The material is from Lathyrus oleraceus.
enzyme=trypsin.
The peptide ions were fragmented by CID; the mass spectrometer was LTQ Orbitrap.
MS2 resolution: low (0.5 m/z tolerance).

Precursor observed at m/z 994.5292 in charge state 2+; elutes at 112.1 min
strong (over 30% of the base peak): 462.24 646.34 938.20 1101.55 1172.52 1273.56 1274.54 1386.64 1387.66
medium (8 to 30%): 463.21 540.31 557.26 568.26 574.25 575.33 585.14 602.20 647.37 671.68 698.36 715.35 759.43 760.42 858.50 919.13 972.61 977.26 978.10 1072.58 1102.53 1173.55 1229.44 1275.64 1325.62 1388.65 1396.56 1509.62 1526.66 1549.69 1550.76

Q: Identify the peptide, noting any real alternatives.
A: LPNNYLTANEVIALWEK, secure, 99%

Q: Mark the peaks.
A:
- y3, 462.24
- y3 13C, 463.21
- y4-18, 557.26
- a5, 574.25
- y4, 575.33
- b5-17, 585.14
- b5, 602.20
- y5, 646.34
- y5 13C, 647.37
- b6-17, 698.36
- b6, 715.35
- y6, 759.43
- y6 13C, 760.42
- y7, 858.50
- y16(2+), 938.20
- y9, 1101.55
- y9 13C, 1102.53
- y10, 1172.52
- y10 13C, 1173.55
- b11, 1229.44
- y11, 1273.56
- y11 13C, 1274.54
- b12-17, 1325.62
- y12, 1386.64
- y12 13C, 1387.66
- b13-17, 1396.56
- b14-17, 1509.62
- b14, 1526.66
- y13, 1549.69
- y13 13C, 1550.76

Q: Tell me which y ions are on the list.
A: y3, y4, y5, y6, y7, y9, y10, y11, y12, y13 and y16.

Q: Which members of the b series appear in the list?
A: b5, b6, b11 and b14.

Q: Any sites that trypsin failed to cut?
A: There are none.

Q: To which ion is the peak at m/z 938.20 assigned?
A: The peak at m/z 938.20 belongs to y16(2+), i.e. the last 16 residues (PNNYLTANEVIALWEK), charge 2+.